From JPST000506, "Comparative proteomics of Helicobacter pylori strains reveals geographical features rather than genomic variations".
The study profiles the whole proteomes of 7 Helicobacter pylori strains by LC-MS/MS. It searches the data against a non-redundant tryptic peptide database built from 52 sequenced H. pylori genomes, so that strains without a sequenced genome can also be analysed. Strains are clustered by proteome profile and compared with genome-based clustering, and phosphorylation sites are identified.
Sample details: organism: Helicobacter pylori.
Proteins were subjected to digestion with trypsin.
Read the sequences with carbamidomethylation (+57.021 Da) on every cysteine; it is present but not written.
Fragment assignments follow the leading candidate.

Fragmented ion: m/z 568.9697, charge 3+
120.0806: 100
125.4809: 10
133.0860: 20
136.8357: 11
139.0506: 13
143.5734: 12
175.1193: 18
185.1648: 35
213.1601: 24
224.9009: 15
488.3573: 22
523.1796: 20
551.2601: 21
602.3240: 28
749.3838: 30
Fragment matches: y1 175.1193, y5 602.3240, y6 749.3838, b2 213.1601, a2 185.1648, immonium F 120.0806
Peptide call: VLDLGSGSGAVFNALER
Probability: 90%
PTMs: none | Formula: C74H121N21O25 | Calculated mass: 1703.8842 Da | Share of listed intensity explained: 62% | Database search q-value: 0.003 | Measured neutral mass: 1703.887 Da